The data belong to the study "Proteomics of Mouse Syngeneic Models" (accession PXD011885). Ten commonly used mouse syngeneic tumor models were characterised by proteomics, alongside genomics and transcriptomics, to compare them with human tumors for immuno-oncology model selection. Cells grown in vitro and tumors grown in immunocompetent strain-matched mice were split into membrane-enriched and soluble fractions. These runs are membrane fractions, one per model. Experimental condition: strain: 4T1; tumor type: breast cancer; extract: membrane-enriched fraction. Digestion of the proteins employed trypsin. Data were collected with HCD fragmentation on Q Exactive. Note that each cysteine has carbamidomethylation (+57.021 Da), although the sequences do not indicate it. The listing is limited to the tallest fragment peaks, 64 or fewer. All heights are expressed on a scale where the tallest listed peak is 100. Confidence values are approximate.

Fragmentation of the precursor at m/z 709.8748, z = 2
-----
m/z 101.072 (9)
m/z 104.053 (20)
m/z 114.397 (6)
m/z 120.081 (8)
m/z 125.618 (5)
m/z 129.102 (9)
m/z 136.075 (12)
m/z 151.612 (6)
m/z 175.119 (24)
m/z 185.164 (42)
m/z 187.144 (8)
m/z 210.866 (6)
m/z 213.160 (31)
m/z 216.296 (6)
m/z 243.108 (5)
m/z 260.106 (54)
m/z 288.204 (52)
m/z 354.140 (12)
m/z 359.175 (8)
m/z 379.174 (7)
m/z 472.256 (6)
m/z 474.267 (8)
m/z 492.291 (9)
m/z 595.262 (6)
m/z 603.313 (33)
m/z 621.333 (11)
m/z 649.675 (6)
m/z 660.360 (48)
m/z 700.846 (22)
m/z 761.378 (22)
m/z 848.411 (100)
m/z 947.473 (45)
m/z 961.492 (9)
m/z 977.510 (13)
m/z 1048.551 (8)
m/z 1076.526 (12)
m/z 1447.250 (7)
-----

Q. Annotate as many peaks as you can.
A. 175.119 y1+ | 288.204 y2+ | 474.267 y4+ | 761.378 y7+ | 848.411 y8+ | 947.473 y9+ | 213.160 b2+ | 472.256 b4+ | 185.164 a2+ | 260.106 internal-MQ | 359.175 internal-VMQ | 101.072 Q immonium | 104.053 M immonium

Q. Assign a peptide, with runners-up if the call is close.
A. LVMQVSATDADIR
Estimated confidence: 0.90

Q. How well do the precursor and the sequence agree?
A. Calculated m/z: 709.8690; error: +8.1 ppm.